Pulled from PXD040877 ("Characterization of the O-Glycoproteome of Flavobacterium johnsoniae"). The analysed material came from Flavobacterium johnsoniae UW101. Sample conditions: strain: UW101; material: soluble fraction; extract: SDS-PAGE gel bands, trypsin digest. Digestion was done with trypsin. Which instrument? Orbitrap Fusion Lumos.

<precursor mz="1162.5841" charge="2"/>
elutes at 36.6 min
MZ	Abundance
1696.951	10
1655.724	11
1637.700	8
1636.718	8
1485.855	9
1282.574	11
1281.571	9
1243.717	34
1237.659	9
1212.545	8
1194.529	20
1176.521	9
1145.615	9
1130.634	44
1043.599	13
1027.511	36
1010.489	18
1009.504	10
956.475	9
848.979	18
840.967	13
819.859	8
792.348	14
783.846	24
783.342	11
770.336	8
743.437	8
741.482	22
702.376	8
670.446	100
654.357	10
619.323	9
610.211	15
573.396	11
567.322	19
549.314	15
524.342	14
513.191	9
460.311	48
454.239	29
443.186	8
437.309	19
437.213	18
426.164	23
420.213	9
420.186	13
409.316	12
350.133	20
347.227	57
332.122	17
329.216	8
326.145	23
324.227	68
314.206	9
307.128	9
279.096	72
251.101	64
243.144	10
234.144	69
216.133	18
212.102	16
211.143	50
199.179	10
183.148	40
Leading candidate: DYFSDPNNKLSSNTAPILLSK
Match confidence: high
Alternatives: n/a
Mass error: -6.9 ppm
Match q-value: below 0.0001
Source protein: Hypothetical lipoprotein (Fjoh_0174, A5FNL0)
Residues: 85-105
Ions assigned: int(PI-CO) at 183.15; int(PI) at 211.14; int(PN) at 212.10; y2-H2O at 216.13; y2 at 234.14; int(NK) at 243.14; a2 at 251.10; b2 at 279.10; int(LLS) at 314.21; int(PIL) at 324.23; int(PNN) at 326.15; y3-H2O at 329.22; int(FSD-H2O) at 332.12; y3 at 347.23; int(FSD) at 350.13; b3 at 426.16; int(PILL) at 437.31; int(PNNK) at 454.24; y4 at 460.31; b4 at 513.19; int(PILLS) at 524.34; int(PNNKL) at 567.32; y5 at 573.40; b5-H2O at 610.21; int(PNNKLS) at 654.36; y6 at 670.45; y7 at 741.48; y14^2 at 743.44; b14-H2O^2 at 783.34; b14^2 at 792.35; y16^2 at 848.98; y10 at 1043.60; y11 at 1130.63; b10-H2O at 1176.52; b10 at 1194.53; y12 at 1243.72; b11 at 1281.57; b11 13C at 1282.57; y14 at 1485.86; b15-H2O at 1636.72; b15-NH3 at 1637.70; y16 at 1696.95